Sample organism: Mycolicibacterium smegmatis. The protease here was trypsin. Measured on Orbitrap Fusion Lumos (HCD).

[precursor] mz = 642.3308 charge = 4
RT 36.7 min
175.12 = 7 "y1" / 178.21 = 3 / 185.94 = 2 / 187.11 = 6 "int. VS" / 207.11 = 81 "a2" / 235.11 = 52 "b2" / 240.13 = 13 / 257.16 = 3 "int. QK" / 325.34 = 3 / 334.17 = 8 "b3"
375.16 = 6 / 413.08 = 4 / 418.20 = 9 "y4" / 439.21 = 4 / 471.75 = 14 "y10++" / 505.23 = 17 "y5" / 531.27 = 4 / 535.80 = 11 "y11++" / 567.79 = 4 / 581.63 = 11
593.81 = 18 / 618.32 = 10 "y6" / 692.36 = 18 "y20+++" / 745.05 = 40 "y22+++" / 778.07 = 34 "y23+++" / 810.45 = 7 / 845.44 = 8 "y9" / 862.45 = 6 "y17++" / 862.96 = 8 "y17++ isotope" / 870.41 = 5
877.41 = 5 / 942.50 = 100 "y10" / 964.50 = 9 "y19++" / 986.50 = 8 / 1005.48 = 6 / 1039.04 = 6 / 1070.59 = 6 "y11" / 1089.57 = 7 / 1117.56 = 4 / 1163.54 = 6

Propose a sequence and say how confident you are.
AYVSAFGFKGPDQQKPAGVLSGGER (prob. 0.99)

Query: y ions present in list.
y1, y4, y5, y6, y9, y10, y11, y17, y19, y20, y22 and y23.

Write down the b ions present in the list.
b2 and b3.

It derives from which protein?
Energy-dependent translational throttle protein EttA (ettA, I7FI28), residues 423 to 447.